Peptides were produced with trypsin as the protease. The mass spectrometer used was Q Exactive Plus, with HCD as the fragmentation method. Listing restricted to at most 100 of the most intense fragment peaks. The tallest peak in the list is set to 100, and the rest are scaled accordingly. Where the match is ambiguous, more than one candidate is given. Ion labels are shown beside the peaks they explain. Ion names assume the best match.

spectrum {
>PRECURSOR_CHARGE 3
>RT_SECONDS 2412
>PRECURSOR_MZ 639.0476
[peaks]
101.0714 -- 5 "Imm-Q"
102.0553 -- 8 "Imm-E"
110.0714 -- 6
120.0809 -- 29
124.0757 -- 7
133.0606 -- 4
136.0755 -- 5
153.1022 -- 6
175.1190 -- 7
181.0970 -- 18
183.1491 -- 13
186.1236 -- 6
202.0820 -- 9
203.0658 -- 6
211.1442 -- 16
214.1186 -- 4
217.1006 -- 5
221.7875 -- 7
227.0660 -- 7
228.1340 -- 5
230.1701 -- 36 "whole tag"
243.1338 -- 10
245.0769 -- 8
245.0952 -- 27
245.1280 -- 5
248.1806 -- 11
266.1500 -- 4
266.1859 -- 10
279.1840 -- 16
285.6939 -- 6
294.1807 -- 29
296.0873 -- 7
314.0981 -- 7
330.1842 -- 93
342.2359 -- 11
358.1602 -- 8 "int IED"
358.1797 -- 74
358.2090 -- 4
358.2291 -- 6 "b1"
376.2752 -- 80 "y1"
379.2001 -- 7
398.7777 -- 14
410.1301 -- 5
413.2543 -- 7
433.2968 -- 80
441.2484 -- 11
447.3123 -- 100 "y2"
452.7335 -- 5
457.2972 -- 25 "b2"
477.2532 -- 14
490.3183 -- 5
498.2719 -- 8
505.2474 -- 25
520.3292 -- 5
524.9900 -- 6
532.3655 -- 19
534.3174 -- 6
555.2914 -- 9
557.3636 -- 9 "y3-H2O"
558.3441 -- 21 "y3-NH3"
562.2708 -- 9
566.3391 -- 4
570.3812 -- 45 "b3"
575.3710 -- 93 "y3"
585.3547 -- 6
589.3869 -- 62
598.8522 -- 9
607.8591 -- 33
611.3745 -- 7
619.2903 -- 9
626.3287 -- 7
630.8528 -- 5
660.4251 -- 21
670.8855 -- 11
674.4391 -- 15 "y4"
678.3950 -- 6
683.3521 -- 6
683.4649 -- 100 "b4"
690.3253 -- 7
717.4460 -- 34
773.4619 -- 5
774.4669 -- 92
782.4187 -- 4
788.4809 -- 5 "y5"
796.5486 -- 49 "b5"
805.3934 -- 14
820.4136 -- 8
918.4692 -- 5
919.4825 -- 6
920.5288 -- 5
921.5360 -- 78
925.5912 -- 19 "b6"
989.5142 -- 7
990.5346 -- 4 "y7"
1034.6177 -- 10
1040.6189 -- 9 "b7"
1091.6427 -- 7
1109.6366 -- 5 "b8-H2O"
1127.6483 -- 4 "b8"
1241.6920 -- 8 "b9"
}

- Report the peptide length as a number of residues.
  The peptide has 13 residues.

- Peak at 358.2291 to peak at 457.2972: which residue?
  It works out to 99.0681, which fits valine (V) (residue mass 99.0684).

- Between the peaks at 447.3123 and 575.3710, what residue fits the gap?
  Gap of 128.0587 observed, consistent with residue mass 128.0586 for glutamine (Q).

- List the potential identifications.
  (tmt)-QVLLIEDSNVQAK(tmt), 99%

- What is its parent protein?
  Response regulator (DQK91_04805, A0A6P1ZK73), residues 7 to 19.

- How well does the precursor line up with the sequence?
  That is an error of +0.9 ppm, since the calculated m/z is 639.0470.

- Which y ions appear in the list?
  y1, y2, y3, y4, y5 and y7.

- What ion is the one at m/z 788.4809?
  The ion y5 gives the peak at m/z 788.4809; it corresponds to the last 5 residues (NVQAK), charge 1+.